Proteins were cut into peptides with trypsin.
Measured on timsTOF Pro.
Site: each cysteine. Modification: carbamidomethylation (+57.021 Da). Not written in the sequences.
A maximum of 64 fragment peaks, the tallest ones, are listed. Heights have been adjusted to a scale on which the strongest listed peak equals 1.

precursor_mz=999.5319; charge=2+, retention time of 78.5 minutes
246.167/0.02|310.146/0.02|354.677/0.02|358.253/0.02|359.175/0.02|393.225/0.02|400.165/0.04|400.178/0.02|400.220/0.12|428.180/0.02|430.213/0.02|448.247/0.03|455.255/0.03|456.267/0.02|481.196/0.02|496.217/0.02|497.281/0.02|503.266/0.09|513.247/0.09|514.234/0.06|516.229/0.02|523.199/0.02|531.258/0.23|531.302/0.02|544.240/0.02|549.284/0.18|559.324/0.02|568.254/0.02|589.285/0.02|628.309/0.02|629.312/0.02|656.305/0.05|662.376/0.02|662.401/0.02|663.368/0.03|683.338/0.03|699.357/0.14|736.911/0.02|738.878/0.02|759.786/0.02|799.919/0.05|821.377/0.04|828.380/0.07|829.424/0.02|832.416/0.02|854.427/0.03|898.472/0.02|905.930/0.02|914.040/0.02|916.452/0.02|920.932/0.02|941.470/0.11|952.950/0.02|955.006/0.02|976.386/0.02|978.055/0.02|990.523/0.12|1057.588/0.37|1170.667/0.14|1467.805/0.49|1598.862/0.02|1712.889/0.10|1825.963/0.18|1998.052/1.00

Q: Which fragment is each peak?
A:
m/z 448.247: y4
m/z 549.284: y5
m/z 662.376: y6
m/z 1057.588: y10
m/z 1170.667: y11
m/z 1467.805: y14
m/z 1598.862: y15
m/z 799.919: y15^2
m/z 1712.889: y16
m/z 1825.963: y17
m/z 400.220: b4
m/z 531.258: b5
m/z 628.309: b6
m/z 699.357: b7
m/z 828.380: b8
m/z 941.470: b9
m/z 513.247: b5-H2O
m/z 514.234: b5-NH3
m/z 503.266: a5
m/z 990.523: precursor-H2O^2
m/z 1998.052: precursor
m/z 359.175: internal INM
m/z 430.213: internal AINM

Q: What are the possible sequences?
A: TAINMPAELGPQIITAETK (99%)

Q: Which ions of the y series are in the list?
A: y4, y5, y6, y10, y11, y14, y15, y16 and y17.

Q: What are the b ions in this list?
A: b4, b5, b6, b7, b8 and b9.

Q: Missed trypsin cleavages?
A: The peptide contains none.